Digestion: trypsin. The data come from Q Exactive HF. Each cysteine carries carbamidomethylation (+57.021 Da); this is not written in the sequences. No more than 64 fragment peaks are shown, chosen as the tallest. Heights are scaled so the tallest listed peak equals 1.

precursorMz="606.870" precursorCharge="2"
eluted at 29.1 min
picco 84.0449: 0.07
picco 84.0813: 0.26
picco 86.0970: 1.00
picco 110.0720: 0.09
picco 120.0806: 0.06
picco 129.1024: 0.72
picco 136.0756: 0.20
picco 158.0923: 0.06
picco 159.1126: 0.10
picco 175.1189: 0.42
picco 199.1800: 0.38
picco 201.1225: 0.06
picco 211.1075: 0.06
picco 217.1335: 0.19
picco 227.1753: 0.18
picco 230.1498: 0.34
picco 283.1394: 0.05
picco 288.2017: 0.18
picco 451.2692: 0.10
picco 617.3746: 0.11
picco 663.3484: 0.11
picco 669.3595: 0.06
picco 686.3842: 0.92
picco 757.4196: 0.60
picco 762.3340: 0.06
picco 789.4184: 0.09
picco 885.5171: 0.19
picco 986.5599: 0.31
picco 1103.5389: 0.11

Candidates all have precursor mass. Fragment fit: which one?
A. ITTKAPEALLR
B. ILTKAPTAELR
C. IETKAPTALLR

Choice B (ILTKAPTAELR). Matched ions (b and y): 2 for A, 7 for B and 2 for C.

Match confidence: 99%
Explained peaks: Imm-E-H2O (84.0449) | Imm-K-NH3 (84.0813) | Imm-L/I (86.0970) | y1-NH3+ (158.0923) | y1+ (175.1189) | a2+ (199.1800) | b2+ (227.1753) | int. TK (230.1498) | y2+ (288.2017) | y6-NH3+ (669.3595) | y6+ (686.3842) | y7+ (757.4196) | y8+ (885.5171) | y9+ (986.5599)